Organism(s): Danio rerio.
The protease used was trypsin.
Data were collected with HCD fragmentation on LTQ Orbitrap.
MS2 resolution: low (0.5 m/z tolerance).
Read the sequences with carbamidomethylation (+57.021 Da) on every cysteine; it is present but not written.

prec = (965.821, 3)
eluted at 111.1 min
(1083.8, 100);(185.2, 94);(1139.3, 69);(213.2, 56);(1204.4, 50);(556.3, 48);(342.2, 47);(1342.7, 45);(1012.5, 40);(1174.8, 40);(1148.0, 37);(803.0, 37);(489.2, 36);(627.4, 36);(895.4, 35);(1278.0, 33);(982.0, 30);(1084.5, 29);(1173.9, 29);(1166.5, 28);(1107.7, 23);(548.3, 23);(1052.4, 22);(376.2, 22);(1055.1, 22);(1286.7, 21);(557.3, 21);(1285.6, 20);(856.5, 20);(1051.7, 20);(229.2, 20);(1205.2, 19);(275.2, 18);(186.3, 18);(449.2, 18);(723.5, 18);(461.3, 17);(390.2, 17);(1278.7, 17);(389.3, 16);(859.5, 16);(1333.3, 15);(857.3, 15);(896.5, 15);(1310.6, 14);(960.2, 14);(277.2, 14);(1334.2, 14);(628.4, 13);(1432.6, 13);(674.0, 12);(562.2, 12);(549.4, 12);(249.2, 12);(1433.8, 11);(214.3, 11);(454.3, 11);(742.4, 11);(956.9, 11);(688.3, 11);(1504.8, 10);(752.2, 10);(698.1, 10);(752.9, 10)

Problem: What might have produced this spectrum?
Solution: IVEFLQGFDEITAM[Oxidation]TGDGVNDAPALKK
Posterior probability: 98%

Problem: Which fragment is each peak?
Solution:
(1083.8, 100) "y21 2+";(185.2, 94) "a2";(1139.3, 69) "unknown";(213.2, 56) "b2";(1204.4, 50) "y23 2+";(556.3, 48) "y5";(342.2, 47) "b3";(1342.7, 45) "unknown";(1012.5, 40) "y10";(1174.8, 40) "unknown";(1148.0, 37) "y22 2+";(803.0, 37) "y16 2+";(489.2, 36) "b4";(627.4, 36) "y6";(895.4, 35) "y25 3+";(1278.0, 33) "y24 2+";(982.0, 30) "y19 2+";(1084.5, 29) "unknown";(1173.9, 29) "unknown";(1166.5, 28) "y12-H2O";(1107.7, 23) "unknown";(548.3, 23) "unknown";(1052.4, 22) "unknown";(376.2, 22) "unknown";(1055.1, 22) "y20 2+";(1286.7, 21) "unknown";(557.3, 21) "y5 iso1";(1285.6, 20) "y13";(856.5, 20) "y8";(1051.7, 20) "unknown";(229.2, 20) "unknown";(1205.2, 19) "unknown";(275.2, 18) "y2";(186.3, 18) "unknown";(449.2, 18) "unknown";(723.5, 18) "b13-H2O 2+";(461.3, 17) "a4";(390.2, 17) "unknown";(1278.7, 17) "unknown";(389.3, 16) "unknown";(859.5, 16) "y17 2+";(1333.3, 15) "y25-H2O 2+";(857.3, 15) "unknown";(896.5, 15) "unknown";(1310.6, 14) "unknown";(960.2, 14) "unknown";(277.2, 14) "unknown";(1334.2, 14) "unknown";(628.4, 13) "y6 iso1";(1432.6, 13) "y14";(674.0, 12) "unknown";(562.2, 12) "unknown";(549.4, 12) "unknown";(249.2, 12) "unknown";(1433.8, 11) "y14 iso1";(214.3, 11) "unknown";(454.3, 11) "unknown";(742.4, 11) "y7";(956.9, 11) "unknown";(688.3, 11) "unknown";(1504.8, 10) "unknown";(752.2, 10) "y15 2+";(698.1, 10) "unknown";(752.9, 10) "unknown"

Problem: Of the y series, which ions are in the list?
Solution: y2, y5, y6, y7, y8, y10, y13, y14, y15, y16, y17, y19, y20, y21, y22, y23, y24 and y25.

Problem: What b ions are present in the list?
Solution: b2, b3 and b4.

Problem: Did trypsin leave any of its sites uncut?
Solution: Yes, 1: after K26.

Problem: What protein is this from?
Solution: Calcium-transporting ATPase (atp2a2a, A0A8M2BEU8), residues 685 to 711; number of other genes with the same peptide: 1.